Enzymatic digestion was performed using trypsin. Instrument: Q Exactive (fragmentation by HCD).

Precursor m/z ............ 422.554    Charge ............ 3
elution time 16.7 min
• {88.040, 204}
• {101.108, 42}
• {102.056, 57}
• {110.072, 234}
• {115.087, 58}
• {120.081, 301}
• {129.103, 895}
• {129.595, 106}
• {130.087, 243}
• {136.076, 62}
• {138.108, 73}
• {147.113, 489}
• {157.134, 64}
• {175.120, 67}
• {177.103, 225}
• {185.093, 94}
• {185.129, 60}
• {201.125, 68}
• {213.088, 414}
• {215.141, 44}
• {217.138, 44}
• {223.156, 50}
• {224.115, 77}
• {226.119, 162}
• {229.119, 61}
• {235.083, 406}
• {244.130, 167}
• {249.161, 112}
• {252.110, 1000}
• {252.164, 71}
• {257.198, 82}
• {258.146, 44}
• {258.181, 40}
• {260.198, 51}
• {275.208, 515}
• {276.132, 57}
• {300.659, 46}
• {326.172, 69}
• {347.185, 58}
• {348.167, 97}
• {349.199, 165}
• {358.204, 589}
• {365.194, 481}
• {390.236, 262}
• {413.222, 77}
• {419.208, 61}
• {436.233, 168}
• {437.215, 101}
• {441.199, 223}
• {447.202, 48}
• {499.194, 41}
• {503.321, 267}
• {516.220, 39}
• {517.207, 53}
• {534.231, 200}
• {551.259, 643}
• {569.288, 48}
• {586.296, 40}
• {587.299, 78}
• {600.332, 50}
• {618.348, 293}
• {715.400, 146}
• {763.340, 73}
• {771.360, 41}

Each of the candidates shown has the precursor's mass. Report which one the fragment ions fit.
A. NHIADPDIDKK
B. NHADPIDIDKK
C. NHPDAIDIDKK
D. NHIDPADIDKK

Answer: A, NHIADPDIDKK. Totals of matched b and y ions: 15 for A, 9 for B, 9 for C and 10 for D.

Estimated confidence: near certain, 99%
Peak assignments:
- y1, 147.113
- y2, 275.208
- y2++, 138.108
- y3, 390.236
- y4, 503.321
- y4++, 252.164
- y5, 618.348
- y6, 715.400
- y6++, 358.204
- b2, 252.110
- b3, 365.194
- b4, 436.233
- b5, 551.259
- b5++, 276.132
- b7, 763.340
- y1-H2O, 129.103
- y1-NH3, 130.087
- y2-H2O, 257.198
- y2-NH3, 258.181
- y2-NH3++, 129.595
- y5-H2O, 600.332
- y6-H2O++, 349.199
- b2-NH3, 235.083
- b3-H2O, 347.185
- b3-NH3, 348.167
- b4-NH3, 419.208
- b5-NH3, 534.231
- a2, 224.115
- internal-IA-CO, 157.134
- internal-DP-CO, 185.093
- internal-IA, 185.129
- internal-DI-CO, 201.125
- internal-DP, 213.088
- internal-DI, 229.119
- internal-DK, 244.130
- internal-PDI, 326.172
- internal-HIAD, 437.215
- internal-DPDI, 441.199
- imm. D, 88.040
- imm. K, 101.108
- imm. H, 110.072